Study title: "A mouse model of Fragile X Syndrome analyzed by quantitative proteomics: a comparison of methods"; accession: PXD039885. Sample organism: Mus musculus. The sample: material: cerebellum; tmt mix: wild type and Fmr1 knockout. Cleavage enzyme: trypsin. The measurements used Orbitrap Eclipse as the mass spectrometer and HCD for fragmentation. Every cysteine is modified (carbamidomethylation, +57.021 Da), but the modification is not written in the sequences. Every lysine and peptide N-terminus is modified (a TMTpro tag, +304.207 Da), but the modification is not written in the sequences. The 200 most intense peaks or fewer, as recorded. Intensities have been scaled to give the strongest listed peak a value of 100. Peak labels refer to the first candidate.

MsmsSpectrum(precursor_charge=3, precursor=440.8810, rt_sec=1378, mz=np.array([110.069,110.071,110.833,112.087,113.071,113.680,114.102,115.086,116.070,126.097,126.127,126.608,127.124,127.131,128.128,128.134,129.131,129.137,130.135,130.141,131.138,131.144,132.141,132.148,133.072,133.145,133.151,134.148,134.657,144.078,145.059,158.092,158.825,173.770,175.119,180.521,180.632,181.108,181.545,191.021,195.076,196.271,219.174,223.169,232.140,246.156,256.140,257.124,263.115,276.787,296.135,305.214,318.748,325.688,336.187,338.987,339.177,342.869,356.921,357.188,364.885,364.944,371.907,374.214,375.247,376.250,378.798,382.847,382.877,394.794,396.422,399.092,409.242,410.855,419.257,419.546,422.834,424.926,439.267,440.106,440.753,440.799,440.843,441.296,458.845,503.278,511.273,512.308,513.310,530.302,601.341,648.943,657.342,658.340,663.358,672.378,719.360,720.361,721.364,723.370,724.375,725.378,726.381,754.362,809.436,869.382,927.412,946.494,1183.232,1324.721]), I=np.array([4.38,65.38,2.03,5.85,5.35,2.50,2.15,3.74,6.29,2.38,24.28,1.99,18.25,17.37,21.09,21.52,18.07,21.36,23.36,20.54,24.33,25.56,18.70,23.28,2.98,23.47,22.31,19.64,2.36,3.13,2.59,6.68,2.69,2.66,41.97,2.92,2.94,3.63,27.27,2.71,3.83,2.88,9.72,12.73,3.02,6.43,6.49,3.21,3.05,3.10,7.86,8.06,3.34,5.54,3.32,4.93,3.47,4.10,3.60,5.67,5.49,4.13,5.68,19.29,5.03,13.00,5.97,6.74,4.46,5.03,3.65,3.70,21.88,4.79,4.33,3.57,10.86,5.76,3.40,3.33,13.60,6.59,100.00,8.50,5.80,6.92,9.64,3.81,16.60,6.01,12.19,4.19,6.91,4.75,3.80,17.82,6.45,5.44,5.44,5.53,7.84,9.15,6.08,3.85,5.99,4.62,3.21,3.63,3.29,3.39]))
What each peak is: y1 +R 175.119, y2 +A 246.156, y3 +Q 374.214, y4 +H 511.273, y4++ 256.140, y6 +EN 754.362, y7 +D 869.382, y1-NH3 158.092, y3-NH3 357.188, b2-CH4SO 503.278, p-CH4SO+++ 419.546, H immonium 110.071, R-NH3 immonium 112.087, cleaved tag 305.214, reporter 126.127, reporter 127.124, reporter 127.131, reporter 128.128, reporter 128.134, reporter 129.131, reporter 129.137, reporter 130.135, reporter 130.141, reporter 131.138, reporter 131.144, reporter 132.141, reporter 132.148, reporter 133.145, reporter 133.151, reporter 134.148
Candidate peptides:
* M[Oxidation]DENHQAR, very strong
Modifications: oxidation on M1; Formula: C46[13C]7H86N16[15N]2O19S; Error: -0.1 ppm; Matched intensity: 49%; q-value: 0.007; Protein: Protein-arginine deiminase type-2 (Padi2, Q08642); Taxon: Mus musculus; Precursor neutral mass: 1319.621 Da; Residues whose order the peaks leave open: E3-N4
Further peaks fit a co-eluting peptide: AHHAAGQAVR (3+), giving b2 513.310, y5 530.302, y6 601.341, y7 672.378, y8 809.436, y9 946.494